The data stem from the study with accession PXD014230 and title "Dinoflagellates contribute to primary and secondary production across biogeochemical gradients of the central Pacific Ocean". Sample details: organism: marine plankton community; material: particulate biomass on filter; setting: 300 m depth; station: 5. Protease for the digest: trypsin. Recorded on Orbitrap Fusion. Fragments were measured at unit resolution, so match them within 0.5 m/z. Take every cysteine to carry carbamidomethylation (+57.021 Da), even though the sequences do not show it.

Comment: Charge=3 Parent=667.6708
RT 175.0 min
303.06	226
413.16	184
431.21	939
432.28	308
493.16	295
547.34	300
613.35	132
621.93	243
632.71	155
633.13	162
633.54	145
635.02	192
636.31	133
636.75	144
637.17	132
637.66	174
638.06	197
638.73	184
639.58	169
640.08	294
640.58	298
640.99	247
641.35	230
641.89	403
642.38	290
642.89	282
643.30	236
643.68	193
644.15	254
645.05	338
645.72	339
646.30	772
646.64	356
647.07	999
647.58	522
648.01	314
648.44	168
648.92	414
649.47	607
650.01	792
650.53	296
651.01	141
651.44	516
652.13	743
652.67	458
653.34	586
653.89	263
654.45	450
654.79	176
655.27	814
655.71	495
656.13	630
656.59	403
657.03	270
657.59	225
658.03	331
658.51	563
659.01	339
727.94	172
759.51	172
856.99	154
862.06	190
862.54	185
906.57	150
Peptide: DYFATVDGIIFLVDAADR (0.90)
PTMs: none; Molecular formula: C92H137N21O29; Intensity explained: 9%; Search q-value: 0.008; Measured neutral mass: 1999.991 Da; Order taken from the database: D1-Y2, F3-I10, D14-R18
Explained peaks: {"y5": 547.34, "b11++": 621.93, "y6": 646.30, "b13++": 727.94, "y7": 759.51, "y16++": 862.06, "y8": 906.57}